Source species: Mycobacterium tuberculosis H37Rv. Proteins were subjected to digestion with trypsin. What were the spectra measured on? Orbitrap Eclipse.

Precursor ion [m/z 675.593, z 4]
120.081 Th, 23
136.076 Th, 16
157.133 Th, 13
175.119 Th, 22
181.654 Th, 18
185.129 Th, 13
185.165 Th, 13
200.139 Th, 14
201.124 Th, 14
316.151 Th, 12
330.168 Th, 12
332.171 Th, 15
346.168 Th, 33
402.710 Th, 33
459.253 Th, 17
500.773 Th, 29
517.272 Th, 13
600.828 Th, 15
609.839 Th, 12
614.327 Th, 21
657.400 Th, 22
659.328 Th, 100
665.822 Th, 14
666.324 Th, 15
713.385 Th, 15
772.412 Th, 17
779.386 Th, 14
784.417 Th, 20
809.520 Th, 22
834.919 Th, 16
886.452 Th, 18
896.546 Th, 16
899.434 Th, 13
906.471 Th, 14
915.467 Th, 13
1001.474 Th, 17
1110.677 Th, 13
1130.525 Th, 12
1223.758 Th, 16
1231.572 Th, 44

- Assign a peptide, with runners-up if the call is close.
  LSDVAQVAMVQNLVTEDNLPSYHR
How sure: very strong, 99%
Also possible: n/a

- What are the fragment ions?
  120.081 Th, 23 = ?
136.076 Th, 16 = Y immonium
157.133 Th, 13 = ?
175.119 Th, 22 = y1
181.654 Th, 18 = ?
185.129 Th, 13 = ?
185.165 Th, 13 = ?
200.139 Th, 14 = ?
201.124 Th, 14 = b2
316.151 Th, 12 = b3
330.168 Th, 12 = y5²⁺
332.171 Th, 15 = ?
346.168 Th, 33 = ?
402.710 Th, 33 = ?
459.253 Th, 17 = ?
500.773 Th, 29 = ?
517.272 Th, 13 = ?
600.828 Th, 15 = ?
609.839 Th, 12 = ?
614.327 Th, 21 = ?
657.400 Th, 22 = ?
659.328 Th, 100 = y5
665.822 Th, 14 = y11²⁺
666.324 Th, 15 = y11²⁺ iso1
713.385 Th, 15 = b7
772.412 Th, 17 = y6
779.386 Th, 14 = y13²⁺
784.417 Th, 20 = b8
809.520 Th, 22 = ?
834.919 Th, 16 = ?
886.452 Th, 18 = y7
896.546 Th, 16 = ?
899.434 Th, 13 = ?
906.471 Th, 14 = ?
915.467 Th, 13 = b9
1001.474 Th, 17 = y8
1110.677 Th, 13 = ?
1130.525 Th, 12 = y9
1223.758 Th, 16 = ?
1231.572 Th, 44 = y10
Another precursor seems to contribute: GRENPHILTLSPPILLEK [z=3] - 809.520 [y7], 896.546 [y8], 1110.677 [y10], 1223.758 [y11]